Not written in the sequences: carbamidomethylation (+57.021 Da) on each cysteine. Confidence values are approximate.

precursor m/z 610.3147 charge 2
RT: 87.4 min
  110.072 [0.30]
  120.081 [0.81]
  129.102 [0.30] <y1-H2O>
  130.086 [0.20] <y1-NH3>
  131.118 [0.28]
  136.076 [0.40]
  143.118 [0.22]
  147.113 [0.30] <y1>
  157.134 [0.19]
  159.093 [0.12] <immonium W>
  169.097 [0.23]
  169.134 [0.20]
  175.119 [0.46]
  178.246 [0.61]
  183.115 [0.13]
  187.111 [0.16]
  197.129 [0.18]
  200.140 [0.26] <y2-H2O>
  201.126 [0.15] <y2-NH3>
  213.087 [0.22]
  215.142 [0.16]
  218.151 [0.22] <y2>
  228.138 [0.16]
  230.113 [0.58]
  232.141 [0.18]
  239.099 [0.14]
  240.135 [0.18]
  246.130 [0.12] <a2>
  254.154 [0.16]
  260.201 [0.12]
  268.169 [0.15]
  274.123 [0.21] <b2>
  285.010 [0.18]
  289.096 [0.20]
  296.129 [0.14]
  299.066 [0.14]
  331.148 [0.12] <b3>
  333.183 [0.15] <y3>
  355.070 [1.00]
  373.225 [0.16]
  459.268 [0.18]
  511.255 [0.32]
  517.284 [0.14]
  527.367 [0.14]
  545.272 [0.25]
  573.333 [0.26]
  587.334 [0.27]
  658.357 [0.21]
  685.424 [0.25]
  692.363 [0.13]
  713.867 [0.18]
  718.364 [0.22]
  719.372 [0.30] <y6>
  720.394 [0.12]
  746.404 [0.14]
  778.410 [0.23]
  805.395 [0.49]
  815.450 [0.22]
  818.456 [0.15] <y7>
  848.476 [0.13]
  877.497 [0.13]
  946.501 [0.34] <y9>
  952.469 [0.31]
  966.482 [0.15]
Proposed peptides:
1. LCGAVSWLDAK (confidence 99%)
Modifications: only the fixed ones | Intensity explained: 19% | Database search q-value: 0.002 | Neutral mass: 1218.615 Da | Cleavage: one end was not made by the enzyme | Order not shown by the fragments: L1-C2, S6-L8

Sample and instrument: Organism of origin: Moorella thermoacetica ATCC 39073. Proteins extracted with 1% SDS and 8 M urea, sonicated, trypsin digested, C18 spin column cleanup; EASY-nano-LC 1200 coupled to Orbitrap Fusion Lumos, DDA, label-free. Experimental condition: strain: ATCC 39073. The digest was prepared with trypsin. The mass spectrometer used was Orbitrap Fusion Lumos, with HCD as the fragmentation method.